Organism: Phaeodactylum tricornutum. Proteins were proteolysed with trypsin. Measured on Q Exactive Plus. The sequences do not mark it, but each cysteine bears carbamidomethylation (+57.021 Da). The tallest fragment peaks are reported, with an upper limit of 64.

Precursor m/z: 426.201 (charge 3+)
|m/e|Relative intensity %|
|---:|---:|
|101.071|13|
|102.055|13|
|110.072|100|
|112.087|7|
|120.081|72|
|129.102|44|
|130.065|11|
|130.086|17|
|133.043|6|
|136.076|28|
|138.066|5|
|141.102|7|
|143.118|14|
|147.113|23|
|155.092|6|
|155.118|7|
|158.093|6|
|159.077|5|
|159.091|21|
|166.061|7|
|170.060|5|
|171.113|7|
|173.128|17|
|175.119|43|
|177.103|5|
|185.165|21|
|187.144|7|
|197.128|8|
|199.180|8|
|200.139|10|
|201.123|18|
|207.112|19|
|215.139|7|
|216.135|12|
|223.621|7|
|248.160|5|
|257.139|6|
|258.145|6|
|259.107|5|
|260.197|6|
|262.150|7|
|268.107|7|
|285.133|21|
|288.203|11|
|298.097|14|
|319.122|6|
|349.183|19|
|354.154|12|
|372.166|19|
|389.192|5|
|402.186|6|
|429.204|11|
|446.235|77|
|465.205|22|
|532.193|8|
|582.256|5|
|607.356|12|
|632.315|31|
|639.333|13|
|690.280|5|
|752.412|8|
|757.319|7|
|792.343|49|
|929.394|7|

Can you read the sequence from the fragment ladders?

The precursor appears at m/z 426.201 with charge 3+; its neutral mass is 1275.581 Da.

Here is the y series, read from the C-terminus and starting from water plus a proton (19.018):
y1 175.119: +156.101 = R
y2 262.150: +87.031 = S
y3 349.183: +87.033 = S
y4 446.235: +97.052 = P
y5 632.315: +186.080 = W
y6 792.343: +160.028 = C(+57.02)
Between the last y ion and the whole peptide (MH+): 484.25 = a stretch of undetermined residues

Together the steps give <484.25>CWPSSR, with each open stretch written as its mass.

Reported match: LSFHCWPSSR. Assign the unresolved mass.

Gap 484.25 -> LSFH (484.243)
Calculated mass 1275.582 Da; observed 1275.581 Da.

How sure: almost certain
Marked peaks:
m/z 110.072: immonium H
m/z 112.087: immonium R-NH3
m/z 120.081: immonium F
m/z 133.043: immonium C(cam)
m/z 158.093: y1-NH3
m/z 159.091: immonium W
m/z 173.128: a2
m/z 175.119: y1
m/z 201.123: b2
m/z 223.621: y4^2+
m/z 257.139: internal FH-CO
m/z 262.150: y2
m/z 285.133: internal FH
m/z 298.097: internal HC
m/z 349.183: y3
m/z 354.154: internal SFH-H2O
m/z 372.166: internal SFH
m/z 429.204: y4-NH3
m/z 446.235: y4
m/z 465.205: y7^2+
m/z 532.193: internal SFHC
m/z 582.256: y9^2+
m/z 632.315: y5
m/z 792.343: y6